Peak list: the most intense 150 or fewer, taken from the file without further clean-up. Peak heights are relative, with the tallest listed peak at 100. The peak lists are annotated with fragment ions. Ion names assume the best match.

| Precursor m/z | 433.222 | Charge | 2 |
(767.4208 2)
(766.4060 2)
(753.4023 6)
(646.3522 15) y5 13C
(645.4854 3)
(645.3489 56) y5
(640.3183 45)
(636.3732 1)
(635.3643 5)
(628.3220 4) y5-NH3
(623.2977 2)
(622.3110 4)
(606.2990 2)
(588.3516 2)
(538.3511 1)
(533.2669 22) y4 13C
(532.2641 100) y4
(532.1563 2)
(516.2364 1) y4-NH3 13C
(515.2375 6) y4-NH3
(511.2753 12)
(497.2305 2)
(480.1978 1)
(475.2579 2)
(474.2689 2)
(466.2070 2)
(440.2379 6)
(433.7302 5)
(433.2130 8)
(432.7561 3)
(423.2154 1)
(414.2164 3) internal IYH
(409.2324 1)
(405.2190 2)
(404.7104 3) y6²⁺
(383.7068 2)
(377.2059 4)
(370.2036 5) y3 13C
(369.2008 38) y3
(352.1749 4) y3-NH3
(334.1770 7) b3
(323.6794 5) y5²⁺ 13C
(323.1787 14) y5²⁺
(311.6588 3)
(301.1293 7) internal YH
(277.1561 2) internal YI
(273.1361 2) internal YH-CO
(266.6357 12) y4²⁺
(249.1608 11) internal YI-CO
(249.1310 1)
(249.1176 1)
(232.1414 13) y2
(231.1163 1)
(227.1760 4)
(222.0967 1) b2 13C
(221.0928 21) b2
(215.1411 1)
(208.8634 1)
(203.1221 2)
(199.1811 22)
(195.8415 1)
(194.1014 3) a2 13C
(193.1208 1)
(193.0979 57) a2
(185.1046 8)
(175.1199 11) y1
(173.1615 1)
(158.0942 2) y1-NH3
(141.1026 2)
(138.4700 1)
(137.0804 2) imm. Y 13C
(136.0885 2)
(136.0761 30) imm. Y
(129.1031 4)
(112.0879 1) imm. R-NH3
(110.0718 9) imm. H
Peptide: GYIYHGR
Probability: 90%
Alternative assignments: GYLYHGR, probability 10%
Formula: C40H56N12O10
Bond coverage: 6 of 6
Stretches of unproven order: none

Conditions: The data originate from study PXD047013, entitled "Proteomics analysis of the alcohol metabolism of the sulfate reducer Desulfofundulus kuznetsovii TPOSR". The analysed material came from Desulfofundulus sp. TPOSR. Proteins were cut into peptides with trypsin. Measured on Orbitrap Exploris 480 (HCD).